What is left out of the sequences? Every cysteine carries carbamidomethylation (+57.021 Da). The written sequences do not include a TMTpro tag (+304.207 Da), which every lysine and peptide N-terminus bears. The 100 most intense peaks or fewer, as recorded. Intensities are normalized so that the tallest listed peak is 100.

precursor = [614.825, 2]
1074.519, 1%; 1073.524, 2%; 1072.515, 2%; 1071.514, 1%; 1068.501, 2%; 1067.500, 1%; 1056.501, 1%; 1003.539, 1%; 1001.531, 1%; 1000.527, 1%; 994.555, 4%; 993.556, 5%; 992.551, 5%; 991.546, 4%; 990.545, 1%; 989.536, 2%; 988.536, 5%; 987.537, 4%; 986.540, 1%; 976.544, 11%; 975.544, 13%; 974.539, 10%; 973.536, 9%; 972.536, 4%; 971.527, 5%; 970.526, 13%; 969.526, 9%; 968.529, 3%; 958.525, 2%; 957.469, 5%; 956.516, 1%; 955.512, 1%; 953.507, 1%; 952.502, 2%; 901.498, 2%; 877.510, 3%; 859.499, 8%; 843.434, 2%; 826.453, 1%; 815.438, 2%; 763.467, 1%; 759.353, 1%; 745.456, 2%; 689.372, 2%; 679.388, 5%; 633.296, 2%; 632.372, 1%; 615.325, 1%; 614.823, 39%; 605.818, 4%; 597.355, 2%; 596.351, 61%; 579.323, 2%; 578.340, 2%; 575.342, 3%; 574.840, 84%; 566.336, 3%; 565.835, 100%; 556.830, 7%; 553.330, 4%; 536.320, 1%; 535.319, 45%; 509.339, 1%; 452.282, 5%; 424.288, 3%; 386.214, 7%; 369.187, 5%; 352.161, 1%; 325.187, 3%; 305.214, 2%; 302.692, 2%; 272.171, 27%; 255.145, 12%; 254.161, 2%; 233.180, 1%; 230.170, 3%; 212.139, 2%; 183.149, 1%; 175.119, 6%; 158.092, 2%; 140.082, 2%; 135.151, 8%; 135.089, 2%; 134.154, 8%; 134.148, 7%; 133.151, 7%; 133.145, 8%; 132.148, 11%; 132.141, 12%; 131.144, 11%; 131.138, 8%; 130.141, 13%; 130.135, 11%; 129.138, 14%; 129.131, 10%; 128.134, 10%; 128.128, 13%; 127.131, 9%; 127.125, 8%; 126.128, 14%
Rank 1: FT[+79.9663]PLNPR - 99%
Modified residues: phosphorylation on T2
Molecular formula: C47[13C]7H87N12[15N]2O16P
Monoisotopic mass: 1227.6338 Da
Protein: Spindle and centriole-associated protein 1 (SPICE1, Q8N0Z3)
Protein positions: 830-836
Observed mass: 1227.635 Da
Residues the ladder does not order: P3-L4
Peak assignments:
  126.13 reporter
  127.13 reporter
  127.13 reporter
  128.13 reporter
  128.13 reporter
  129.13 reporter
  129.14 reporter
  130.14 reporter
  130.14 reporter
  131.14 reporter
  131.14 reporter
  132.14 reporter
  132.15 reporter
  133.15 reporter
  133.15 reporter
  134.15 reporter
  134.15 reporter
  135.15 reporter
  158.09 y1-NH3
  175.12 y1
  254.16 y2-H2O
  255.15 y2-NH3
  272.17 y2
  305.21 cleaved tag
  325.19 int PLN
  369.19 y3-NH3
  386.21 y3
  424.29 a1
  452.28 b1
  535.32 b2-H3PO4
  536.32 b2-H3PO4 13C
  565.84 p-H3PO4++
  566.34 p-H3PO4++ 13C
  579.32 y5-NH3
  596.35 y5
  597.36 y5 13C
  605.82 p-H2O++
  614.82 p++
  615.33 p++ 13C
  632.37 b3-H3PO4
  633.30 b2
  679.39 y6-H3PO4
  745.46 b4-H3PO4
  759.35 y6-H2O
  815.44 a4
  843.43 b4
  859.50 b5-H3PO4
  957.47 b5

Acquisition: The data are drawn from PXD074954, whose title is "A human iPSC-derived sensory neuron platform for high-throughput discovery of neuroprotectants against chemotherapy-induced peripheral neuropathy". The material is from Homo sapiens. Recorded for this sample: run type: fraction series; extract: Fe-NTA phosphopeptide enrichment; fraction: 13. The proteins had been digested by trypsin. Tandem mass spectra were obtained on Orbitrap Ascend by means of HCD fragmentation.